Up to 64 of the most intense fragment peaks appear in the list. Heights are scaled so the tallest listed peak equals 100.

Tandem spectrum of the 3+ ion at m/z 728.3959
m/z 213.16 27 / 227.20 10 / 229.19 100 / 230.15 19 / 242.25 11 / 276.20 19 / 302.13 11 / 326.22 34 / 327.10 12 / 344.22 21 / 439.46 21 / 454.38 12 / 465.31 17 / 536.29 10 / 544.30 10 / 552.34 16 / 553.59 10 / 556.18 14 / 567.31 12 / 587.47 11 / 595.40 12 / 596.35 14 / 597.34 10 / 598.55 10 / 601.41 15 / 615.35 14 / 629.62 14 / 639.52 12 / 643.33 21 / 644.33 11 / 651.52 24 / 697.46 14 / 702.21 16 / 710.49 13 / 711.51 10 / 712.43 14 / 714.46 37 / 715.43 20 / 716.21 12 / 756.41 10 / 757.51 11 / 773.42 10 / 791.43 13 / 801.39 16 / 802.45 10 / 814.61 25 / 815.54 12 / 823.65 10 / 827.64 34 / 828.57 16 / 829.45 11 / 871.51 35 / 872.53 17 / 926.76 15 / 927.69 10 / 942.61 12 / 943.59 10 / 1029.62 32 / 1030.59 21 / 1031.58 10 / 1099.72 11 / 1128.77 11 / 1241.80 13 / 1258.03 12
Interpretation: FKPDIILVSAGYDAHVLDPL
Reliability: very strong, 99%
Monoisotopic mass: 2182.1674 Da | Cleavages seen: 10 of 19 | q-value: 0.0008 | Observed mass: 2182.166 Da | Residues the ladder does not order: F1-K2, P3-I5, S9-A10, G11-D13, A14-H15, V16-L17, P19-L20
Fragment matches: {"y_2": 229.19, "b_2": 276.20, "y_3-18": 326.22, "y_3": 344.22, "b_5": 601.41, "y_12(2+)": 629.62, "b_6-17": 697.46, "b_13(2+)": 710.49, "b_6": 714.46, "b_6 iso1": 715.43, "b_15(2+)": 814.61, "b_7": 827.64, "b_7 iso1": 828.57, "b_8": 926.76, "b_8 iso1": 927.69, "y_10": 1099.72}

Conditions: In terms of species, the sample is from Arabidopsis thaliana. Sample details: genotype: DCS4 overexpression (Flag tag); treatment: immunoprecipitation bait DCS4 (Flag tag). Protease: trypsin. MS2 spectra: HCD, acquired on Orbitrap Fusion. Low-resolution MS/MS; allow 0.5 m/z on fragment masses.